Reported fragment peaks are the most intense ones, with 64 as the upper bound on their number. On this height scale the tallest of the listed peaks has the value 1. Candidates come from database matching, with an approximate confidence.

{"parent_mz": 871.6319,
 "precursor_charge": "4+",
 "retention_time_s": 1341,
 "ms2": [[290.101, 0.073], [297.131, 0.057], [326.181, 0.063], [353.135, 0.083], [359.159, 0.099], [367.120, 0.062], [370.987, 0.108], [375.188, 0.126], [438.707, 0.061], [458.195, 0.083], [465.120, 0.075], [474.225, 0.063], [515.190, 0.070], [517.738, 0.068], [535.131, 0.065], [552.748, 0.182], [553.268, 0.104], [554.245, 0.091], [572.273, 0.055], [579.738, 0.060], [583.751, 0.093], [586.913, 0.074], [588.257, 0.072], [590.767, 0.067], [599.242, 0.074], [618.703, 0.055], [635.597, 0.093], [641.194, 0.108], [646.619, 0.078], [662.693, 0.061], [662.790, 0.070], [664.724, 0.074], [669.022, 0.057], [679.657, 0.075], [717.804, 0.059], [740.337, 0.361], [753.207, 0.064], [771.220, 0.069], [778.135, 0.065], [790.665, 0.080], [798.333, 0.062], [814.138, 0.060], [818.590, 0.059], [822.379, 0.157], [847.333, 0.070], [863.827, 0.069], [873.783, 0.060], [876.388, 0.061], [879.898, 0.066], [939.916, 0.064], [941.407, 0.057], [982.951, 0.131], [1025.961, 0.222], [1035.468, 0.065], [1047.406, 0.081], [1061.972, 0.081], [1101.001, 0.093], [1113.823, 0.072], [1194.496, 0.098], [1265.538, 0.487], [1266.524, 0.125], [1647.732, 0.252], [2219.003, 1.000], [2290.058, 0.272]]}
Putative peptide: ASEAPHASAPDC[Carbamidomethyl]APASSDIPQQDGGSTN[Deamidated]GHGHDLK, long shot
Measured neutral mass: 3482.498 Da
Marked peaks: 2219.003 (y22), 1265.538 (b13), 740.337 (y22+++), 2290.058 (y23), 1025.961 (y20++), 822.379 (b9), 553.268 (y11-H2O++), 359.159 (b4), 1194.496 (b12), 1101.001 (y22-H2O++), 458.195 (int(PASSD)), 290.101 (int(SSD)), 517.738 (b11++), 590.767 (y12++)

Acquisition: Source organism: Caulobacter vibrioides NA1000. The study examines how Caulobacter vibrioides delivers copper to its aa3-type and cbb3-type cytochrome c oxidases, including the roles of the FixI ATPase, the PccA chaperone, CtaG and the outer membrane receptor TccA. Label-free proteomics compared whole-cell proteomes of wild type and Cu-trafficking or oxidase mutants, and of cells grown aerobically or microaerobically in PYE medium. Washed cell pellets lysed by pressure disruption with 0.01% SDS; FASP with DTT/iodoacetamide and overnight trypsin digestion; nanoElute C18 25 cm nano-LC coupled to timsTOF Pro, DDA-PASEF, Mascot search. Conditions of this sample: strain: NA1000; material: whole cells. The protease here was trypsin. Spectra from timsTOF Pro.